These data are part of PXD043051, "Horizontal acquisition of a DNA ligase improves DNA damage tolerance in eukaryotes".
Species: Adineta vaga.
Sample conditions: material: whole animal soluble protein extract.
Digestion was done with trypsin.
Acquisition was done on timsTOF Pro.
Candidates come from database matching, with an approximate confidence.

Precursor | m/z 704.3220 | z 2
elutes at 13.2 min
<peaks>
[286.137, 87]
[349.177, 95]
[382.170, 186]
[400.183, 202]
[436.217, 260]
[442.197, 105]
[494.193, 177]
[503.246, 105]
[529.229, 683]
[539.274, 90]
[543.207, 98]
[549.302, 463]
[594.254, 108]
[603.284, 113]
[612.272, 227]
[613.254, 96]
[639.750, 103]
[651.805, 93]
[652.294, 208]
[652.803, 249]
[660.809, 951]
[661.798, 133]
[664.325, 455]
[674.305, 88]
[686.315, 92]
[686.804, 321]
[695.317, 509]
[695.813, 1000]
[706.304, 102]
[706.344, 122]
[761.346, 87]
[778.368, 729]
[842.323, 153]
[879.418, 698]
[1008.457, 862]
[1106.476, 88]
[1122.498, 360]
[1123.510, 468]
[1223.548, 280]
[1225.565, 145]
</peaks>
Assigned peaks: b3 286.137 | y3 349.177 | b4-H2O 382.170 | b4 400.183 | y4 436.217 | b5 529.229 | y5 549.302 | y11-H2O++ 603.284 | y11++ 612.272 | b6-NH3 613.254 | y12-H2O++ 651.805 | y12-NH3++ 652.294 | y12++ 660.809 | y6 664.325 | prec-H2O++ 695.317 | prec-NH3++ 695.813 | y7-NH3 761.346 | y7 778.368 | b8-NH3 842.323 | y8 879.418 | y9 1008.457 | y10 1122.498 | y10 isotope 1123.510 | y11 1223.548
First choice: SPTNETNDLSSSR
Reliability: 0.99
Mods: none
Molecular formula: C54H90N18O26
Theoretical neutral mass: 1406.6274 Da
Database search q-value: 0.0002
Measured neutral mass: 1406.629 Da
Residues the ladder does not order: S11-R13